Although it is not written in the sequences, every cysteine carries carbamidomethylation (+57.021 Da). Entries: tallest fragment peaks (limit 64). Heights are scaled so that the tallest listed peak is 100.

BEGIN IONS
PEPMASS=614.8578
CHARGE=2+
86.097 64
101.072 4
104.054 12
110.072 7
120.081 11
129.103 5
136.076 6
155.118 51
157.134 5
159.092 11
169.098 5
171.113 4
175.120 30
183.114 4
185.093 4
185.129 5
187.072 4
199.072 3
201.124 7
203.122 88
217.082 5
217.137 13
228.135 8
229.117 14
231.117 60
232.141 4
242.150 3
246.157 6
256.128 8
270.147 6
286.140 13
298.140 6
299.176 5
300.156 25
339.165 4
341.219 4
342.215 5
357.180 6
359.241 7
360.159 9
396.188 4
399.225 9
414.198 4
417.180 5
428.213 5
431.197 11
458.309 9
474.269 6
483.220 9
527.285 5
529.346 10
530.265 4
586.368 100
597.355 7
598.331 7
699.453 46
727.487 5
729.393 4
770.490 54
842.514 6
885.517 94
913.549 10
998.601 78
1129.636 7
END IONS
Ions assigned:
* 175.120 = y1 +R
* 246.157 = y2 +A
* 359.241 = y3 +I
* 458.309 = y4 +V
* 529.346 = y5 +A
* 586.368 = y6 +G
* 699.453 = y7 +L
* 770.490 = y8 +A
* 885.517 = y9 +D
* 998.601 = y10 +I
* 1129.636 = y11 +M
* 231.117 = b2 +VM
* 530.265 = b5 +IDA
* 342.215 = y3-NH3
* 203.122 = a2
* 157.134 = int AL-CO
* 171.113 = int LG
* 185.129 = int AL
* 187.072 = int DA
* 201.124 = int ID-CO
* 228.135 = int GAV
* 229.117 = int ID
* 242.150 = int ALG
* 300.156 = int IDA
* 341.219 = int LGAV
* 357.180 = int DALG
* 360.159 = int MID
* 431.197 = int MIDA
* 86.097 = imm. L/I
* 104.054 = imm. M
Sequence: VMIDALGAVIAR [very strong, 99%]
Formula: C54H97N15O15S; Matched intensity: 75%; Bonds covered: 11 of 11; Protein: DNA protection during starvation protein (dps, A0ABY3YXL0); Residues: 107-118; Protein's organism: Streptomyces rimosus; Neutral mass: 1227.701 Da; Order not shown by the fragments: none

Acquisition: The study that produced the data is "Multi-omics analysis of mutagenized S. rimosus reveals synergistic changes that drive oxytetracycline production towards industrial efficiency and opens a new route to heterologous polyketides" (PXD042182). The sample under study is from Streptomyces rimosus subsp. rimosus. Sample conditions: material: cells. Enzyme used for proteolysis: trypsin. MS used: Q Exactive HF. Fragment peaks have been charge-reduced to 1+ wherever their charge could be determined.